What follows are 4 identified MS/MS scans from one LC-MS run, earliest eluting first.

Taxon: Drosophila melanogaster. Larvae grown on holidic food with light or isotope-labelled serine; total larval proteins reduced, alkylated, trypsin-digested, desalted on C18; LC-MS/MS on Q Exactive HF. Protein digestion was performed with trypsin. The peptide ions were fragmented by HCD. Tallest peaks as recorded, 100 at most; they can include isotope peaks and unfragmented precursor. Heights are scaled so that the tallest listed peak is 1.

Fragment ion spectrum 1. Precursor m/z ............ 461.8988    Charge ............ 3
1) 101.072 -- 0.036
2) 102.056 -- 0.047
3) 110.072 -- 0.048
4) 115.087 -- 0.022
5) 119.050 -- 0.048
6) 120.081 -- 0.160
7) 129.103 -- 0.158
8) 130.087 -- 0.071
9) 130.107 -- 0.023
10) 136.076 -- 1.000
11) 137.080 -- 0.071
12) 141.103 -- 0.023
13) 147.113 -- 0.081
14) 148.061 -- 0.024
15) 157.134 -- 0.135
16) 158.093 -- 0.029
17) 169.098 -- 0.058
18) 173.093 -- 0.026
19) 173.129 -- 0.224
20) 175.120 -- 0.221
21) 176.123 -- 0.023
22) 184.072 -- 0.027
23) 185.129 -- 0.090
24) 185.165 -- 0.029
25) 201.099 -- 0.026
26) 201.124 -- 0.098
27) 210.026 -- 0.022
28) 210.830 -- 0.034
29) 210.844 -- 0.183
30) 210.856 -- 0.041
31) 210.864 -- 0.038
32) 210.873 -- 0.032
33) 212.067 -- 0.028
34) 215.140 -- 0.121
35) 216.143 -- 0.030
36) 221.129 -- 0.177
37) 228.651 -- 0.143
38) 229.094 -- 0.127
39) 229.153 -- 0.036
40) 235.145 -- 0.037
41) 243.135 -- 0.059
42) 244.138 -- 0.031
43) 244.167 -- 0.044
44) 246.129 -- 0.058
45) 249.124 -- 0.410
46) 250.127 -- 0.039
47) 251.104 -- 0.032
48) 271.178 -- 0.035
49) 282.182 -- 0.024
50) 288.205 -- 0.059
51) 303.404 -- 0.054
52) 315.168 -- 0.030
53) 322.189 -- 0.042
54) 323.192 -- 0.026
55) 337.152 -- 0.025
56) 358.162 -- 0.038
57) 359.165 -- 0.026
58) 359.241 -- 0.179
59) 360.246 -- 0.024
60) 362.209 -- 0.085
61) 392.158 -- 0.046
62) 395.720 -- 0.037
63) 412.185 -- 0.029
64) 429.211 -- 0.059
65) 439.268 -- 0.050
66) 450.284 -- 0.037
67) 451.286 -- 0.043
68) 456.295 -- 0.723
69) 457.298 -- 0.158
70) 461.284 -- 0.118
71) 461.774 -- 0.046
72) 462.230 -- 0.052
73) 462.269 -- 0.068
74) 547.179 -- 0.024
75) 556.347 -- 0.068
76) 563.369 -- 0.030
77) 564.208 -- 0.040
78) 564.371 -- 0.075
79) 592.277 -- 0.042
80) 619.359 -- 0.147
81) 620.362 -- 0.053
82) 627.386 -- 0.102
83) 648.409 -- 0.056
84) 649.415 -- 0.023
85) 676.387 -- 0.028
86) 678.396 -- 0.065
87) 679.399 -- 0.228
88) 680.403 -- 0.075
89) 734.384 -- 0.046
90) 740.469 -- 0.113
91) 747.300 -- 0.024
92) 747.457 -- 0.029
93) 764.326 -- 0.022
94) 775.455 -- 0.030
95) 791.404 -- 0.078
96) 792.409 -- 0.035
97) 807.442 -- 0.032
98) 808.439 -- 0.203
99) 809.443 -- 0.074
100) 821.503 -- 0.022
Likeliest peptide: TVNNYGDYPALR picked at isotope +1, probability 99%
Ions assigned: 175.120 [y1], 288.205 [y2], 359.241 [y3], 456.295 [y4], 228.651 [y4^2], 619.359 [y5], 734.384 [y6], 791.404 [y7], 201.124 [b2], 315.168 [b3], 429.211 [b4], 592.277 [b5], 764.326 [b7], 158.093 [y1-NH3], 271.178 [y2-NH3], 439.268 [y4-NH3], 412.185 [b4-NH3], 747.300 [b7-NH3], 173.129 [a2], 141.103 [int. PA-CO], 157.134 [int. AL-CO], 169.098 [int. PA], 185.129 [int. AL], 201.099 [int. NN-CO], 229.094 [int. NN], 282.182 [int. PAL], 392.158 [int. NNY], 136.076 [immonium Y], 137.080 [immonium Y iso1], 176.123 [y1 iso1], 229.153 [y4^2 iso1], 360.246 [y3 iso1], 457.298 [y4 iso1], 620.362 [y5 iso1], 792.409 [y7 iso1]

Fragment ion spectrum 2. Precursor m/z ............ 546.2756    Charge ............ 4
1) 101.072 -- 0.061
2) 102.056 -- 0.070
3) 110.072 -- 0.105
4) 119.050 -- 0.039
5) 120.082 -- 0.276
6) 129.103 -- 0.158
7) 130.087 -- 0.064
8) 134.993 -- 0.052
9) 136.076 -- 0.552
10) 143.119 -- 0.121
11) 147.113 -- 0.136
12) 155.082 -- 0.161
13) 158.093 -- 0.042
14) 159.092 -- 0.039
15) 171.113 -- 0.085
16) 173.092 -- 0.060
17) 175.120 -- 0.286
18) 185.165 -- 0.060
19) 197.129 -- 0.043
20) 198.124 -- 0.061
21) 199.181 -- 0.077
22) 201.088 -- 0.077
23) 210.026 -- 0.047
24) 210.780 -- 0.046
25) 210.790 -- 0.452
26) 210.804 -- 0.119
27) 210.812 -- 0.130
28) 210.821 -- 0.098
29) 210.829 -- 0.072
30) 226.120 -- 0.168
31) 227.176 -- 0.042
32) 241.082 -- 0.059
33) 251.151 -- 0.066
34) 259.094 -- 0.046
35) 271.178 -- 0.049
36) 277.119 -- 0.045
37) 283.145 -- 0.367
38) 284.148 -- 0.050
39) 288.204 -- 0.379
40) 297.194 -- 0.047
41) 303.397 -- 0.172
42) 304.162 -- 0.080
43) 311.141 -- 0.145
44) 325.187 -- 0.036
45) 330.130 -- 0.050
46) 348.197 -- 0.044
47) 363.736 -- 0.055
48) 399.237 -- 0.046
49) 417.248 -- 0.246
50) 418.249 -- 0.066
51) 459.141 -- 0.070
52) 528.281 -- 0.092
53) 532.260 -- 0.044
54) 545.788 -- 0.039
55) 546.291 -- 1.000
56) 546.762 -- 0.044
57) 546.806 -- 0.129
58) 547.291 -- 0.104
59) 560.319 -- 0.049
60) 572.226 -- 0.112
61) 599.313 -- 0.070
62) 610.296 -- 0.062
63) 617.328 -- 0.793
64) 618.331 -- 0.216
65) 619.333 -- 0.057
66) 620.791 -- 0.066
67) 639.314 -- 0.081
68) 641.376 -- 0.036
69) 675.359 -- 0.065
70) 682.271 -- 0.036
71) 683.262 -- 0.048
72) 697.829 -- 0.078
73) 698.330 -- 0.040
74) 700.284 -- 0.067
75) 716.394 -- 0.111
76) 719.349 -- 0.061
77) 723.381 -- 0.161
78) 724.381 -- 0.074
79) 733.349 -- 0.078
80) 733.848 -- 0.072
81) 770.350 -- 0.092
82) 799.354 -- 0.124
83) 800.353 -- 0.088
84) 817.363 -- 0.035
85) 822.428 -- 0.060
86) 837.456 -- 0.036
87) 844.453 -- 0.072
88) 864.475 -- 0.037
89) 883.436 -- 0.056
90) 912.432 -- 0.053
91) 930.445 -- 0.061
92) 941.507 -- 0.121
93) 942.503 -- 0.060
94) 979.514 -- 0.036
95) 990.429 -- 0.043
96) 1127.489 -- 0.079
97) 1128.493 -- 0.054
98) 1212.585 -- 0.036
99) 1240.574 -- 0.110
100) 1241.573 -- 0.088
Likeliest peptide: YFEEQVGHHLPGAVAEELR picked at isotope +1, probability 99%
Ions assigned: 175.120 [y1], 288.204 [y2], 417.248 [y3], 617.328 [y5], 716.394 [y6], 844.453 [y8], 941.507 [y9], 311.141 [b2], 990.429 [b8], 1127.489 [b9], 1240.574 [b10], 620.791 [b10^2], 697.829 [b12^2], 733.349 [b13^2], 158.093 [y1-NH3], 271.178 [y2-NH3], 399.237 [y3-H2O], 528.281 [y4-H2O], 599.313 [y5-H2O], 283.145 [a2], 1212.585 [a10], 143.119 [int. AV-CO], 155.082 [int. PG], 171.113 [int. AV], 173.092 [int. AE-CO], 201.088 [int. AE], 226.120 [int. PGA], 241.082 [int. EE-H2O], 251.151 [int. HL], 259.094 [int. EE], 277.119 [int. FE], 325.187 [int. PGAV], 330.130 [int. AEE], 101.072 [immonium Q], 102.056 [immonium E], 110.072 [immonium H], 120.082 [immonium F], 136.076 [immonium Y], 284.148 [a2 iso1], 418.249 [y3 iso1], 618.331 [y5 iso1], 619.333 [y5 iso2], 698.330 [b12^2 iso1], 733.848 [b13^2 iso1], 942.503 [y9 iso1], 1128.493 [b9 iso1], 1241.573 [b10 iso1]

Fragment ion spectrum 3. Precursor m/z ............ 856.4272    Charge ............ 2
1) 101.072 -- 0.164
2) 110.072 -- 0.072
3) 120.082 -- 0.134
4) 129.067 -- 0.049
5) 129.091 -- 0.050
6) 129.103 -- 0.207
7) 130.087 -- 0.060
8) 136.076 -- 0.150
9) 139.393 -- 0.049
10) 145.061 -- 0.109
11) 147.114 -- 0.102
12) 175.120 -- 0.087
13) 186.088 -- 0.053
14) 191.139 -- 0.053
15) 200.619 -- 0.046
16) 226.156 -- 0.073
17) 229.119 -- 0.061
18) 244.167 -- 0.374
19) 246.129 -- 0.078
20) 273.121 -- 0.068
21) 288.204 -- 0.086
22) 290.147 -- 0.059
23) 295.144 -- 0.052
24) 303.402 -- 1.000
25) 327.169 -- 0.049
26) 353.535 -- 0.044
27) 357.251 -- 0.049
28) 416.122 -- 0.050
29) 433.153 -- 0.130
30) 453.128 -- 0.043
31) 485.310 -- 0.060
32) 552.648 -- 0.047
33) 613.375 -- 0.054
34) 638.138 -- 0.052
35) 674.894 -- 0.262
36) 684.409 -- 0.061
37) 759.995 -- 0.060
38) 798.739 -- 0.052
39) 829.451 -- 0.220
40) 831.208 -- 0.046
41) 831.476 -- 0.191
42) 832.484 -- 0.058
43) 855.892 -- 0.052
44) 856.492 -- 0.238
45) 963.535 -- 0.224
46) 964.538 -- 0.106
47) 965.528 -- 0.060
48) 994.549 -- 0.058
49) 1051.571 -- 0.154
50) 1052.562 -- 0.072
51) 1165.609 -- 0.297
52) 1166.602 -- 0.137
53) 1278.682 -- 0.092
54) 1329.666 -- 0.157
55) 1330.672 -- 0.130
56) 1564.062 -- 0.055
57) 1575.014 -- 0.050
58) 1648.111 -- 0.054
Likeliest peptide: SGQC(+57.02)LNGYFAQQLPK picked at isotope +1, probability 99%
Ions assigned: 147.114 [y1], 244.167 [y2], 357.251 [y3], 485.310 [y4], 613.375 [y5], 684.409 [y6], 831.476 [y7], 994.549 [y8], 1051.571 [y9], 1165.609 [y10], 1278.682 [y11], 145.061 [b2], 273.121 [b3], 433.153 [b4], 129.103 [y1-H2O], 130.087 [y1-NH3], 226.156 [y2-H2O], 416.122 [b4-NH3], 101.072 [immonium Q], 120.082 [immonium F], 136.076 [immonium Y], 832.484 [y7 iso1]

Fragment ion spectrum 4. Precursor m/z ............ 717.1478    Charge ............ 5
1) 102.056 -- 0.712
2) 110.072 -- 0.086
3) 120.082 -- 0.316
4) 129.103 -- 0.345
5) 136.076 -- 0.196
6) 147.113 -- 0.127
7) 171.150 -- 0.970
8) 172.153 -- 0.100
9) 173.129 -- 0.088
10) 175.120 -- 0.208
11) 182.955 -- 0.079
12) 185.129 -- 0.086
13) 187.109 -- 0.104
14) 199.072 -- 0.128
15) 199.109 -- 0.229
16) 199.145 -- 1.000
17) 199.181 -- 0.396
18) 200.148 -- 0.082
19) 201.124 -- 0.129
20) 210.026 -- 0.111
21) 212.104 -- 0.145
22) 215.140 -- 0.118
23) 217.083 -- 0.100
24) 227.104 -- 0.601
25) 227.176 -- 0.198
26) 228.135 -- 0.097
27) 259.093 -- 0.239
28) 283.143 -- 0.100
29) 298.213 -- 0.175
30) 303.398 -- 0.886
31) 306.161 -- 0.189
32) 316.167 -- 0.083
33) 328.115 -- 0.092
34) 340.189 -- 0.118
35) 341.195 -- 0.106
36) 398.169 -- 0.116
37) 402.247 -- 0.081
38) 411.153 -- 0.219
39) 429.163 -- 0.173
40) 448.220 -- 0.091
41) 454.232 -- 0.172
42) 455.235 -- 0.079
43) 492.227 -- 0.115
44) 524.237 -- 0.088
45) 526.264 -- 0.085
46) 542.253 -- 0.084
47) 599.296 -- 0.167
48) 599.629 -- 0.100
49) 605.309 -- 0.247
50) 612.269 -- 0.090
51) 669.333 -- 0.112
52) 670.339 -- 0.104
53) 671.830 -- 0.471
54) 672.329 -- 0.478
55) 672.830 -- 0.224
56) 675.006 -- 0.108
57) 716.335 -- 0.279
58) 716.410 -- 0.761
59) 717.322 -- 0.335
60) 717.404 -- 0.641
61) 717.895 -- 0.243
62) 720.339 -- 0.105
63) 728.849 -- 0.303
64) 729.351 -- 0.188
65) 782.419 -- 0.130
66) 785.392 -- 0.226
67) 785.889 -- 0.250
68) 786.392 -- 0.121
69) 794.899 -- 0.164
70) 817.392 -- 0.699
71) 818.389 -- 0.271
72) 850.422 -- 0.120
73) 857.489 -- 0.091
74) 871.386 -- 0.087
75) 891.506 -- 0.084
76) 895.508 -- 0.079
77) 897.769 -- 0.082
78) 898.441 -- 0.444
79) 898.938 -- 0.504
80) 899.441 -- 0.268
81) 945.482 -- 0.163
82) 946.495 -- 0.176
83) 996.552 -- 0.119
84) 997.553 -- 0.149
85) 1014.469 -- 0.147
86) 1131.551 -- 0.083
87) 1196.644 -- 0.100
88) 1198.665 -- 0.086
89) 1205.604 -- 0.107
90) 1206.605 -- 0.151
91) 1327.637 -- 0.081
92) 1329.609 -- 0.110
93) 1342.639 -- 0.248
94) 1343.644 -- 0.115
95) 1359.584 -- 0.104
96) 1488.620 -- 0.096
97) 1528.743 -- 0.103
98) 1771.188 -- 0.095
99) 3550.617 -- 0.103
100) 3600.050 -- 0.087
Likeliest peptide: VVVSFNVNHTVDSEEEPEINPNADKPDLGEMR picked at isotope +1, probability 85%; else anything else, probability 15%
Ions assigned: 175.120 [y1], 306.161 [y2], 492.227 [y4], 605.309 [y5], 720.339 [y6], 817.392 [y7], 945.482 [y8], 1131.551 [y10], 1342.639 [y12], 671.830 [y12^2], 448.220 [y12^3], 728.849 [y13^2], 785.392 [y14^2], 898.441 [y16^2], 599.296 [y16^3], 199.145 [b2], 298.213 [b3], 1196.644 [b11], 171.150 [a2], 283.143 [int. PNA], 340.189 [int. PEI], 398.169 [int. PNAD], 454.232 [int. PEIN], 526.264 [int. PNADK], 102.056 [immonium E], 110.072 [immonium H], 120.082 [immonium F], 172.153 [a2 iso1], 200.148 [b2 iso1], 455.235 [int. PEIN iso1], 599.629 [y16^3 iso1], 672.329 [y12^2 iso1], 672.830 [y12^2 iso2], 729.351 [y13^2 iso1], 785.889 [y14^2 iso1], 786.392 [y14^2 iso2], 818.389 [y7 iso1], 898.938 [y16^2 iso1], 899.441 [y16^2 iso2], 1343.644 [y12 iso1]